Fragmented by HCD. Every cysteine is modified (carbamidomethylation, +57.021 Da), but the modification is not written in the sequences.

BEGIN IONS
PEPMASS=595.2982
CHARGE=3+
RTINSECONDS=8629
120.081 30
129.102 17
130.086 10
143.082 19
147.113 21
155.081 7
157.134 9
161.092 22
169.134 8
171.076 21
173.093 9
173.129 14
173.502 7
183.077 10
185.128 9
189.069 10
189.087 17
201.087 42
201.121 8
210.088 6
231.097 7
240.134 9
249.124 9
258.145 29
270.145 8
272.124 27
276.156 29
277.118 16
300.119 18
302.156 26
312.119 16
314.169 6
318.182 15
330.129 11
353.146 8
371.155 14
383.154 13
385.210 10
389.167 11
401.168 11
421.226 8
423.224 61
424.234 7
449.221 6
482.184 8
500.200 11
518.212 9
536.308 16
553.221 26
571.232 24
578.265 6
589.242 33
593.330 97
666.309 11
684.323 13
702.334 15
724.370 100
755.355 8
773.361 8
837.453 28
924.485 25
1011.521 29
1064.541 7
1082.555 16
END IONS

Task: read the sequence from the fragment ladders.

The precursor has m/z 595.2982 and charge 3+, which gives a neutral mass of 1782.873 Da.

The y ladder begins at 19.018 (water plus a proton) and is read from the C-terminus:
y1 147.113: +128.095 = K
y2 276.156: +129.043 = E
y3 423.224: +147.068 = F
y4 536.308: +113.084 = L/I
y5 593.330: +57.022 = G
y6 724.370: +131.040 = M
y7 837.453: +113.083 = L/I
y8 924.485: +87.032 = S
y9 1011.521: +87.036 = S
y10 1082.555: +71.034 = A
From the last y ion up to MH+: 701.33 = a gap that this step does not resolve

Reading from the N-terminal end, the b series starts at a proton (1.007):
b2 189.087: +188.080 = a gap consistent with G + M, or S + T
b4 389.167: +200.080 = a gap consistent with A + E
b5 518.212: +129.045 = E
b6 589.242: +71.030 = A
b7 702.334: +113.092 = L/I
b8 773.361: +71.027 = A

Together the steps give [188.080][200.080]EALASSLMGLFEK, with each open stretch written as its mass. Read L as L or I.

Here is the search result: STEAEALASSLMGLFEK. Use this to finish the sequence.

ST weighs 188.080, for the gap of 188.080.
EA weighs 200.080, for the gap of 200.080.
Calculated mass 1782.871 Da; observed 1782.873 Da.

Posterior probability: 0.99
Labelled peaks: {"y1": 147.113, "y2": 276.156, "y3": 423.224, "y4": 536.308, "y5": 593.330, "y6": 724.370, "y7": 837.453, "y8": 924.485, "y9": 1011.521, "y10": 1082.555, "b2": 189.087, "b4": 389.167, "b5": 518.212, "b6": 589.242, "b7": 702.334, "b8": 773.361, "y1-18": 129.102, "y1-17": 130.086, "y2-18": 258.145, "y10-18": 1064.541, "b2-18": 171.076, "b3-18": 300.119, "b4-18": 371.155, "b5-18": 500.200, "b6-18": 571.232, "b7-18": 684.323, "b8-18": 755.355, "a2": 161.092, "internal-AL-28": 157.134, "internal-EA-28": 173.093, "internal-EA-18": 183.077, "internal-AL": 185.128, "internal-MG": 189.069, "internal-EA": 201.087, "internal-TE": 231.097, "internal-FE-28": 249.124, "internal-AEA": 272.124, "internal-FE": 277.118, "internal-LMG": 302.156, "internal-EAE-18": 312.119, "internal-EAL": 314.169, "internal-GLF": 318.182, "internal-EAE": 330.129, "internal-AEAL": 385.210, "internal-EAEA": 401.168, "internal-MGLF": 449.221, "imm F": 120.081}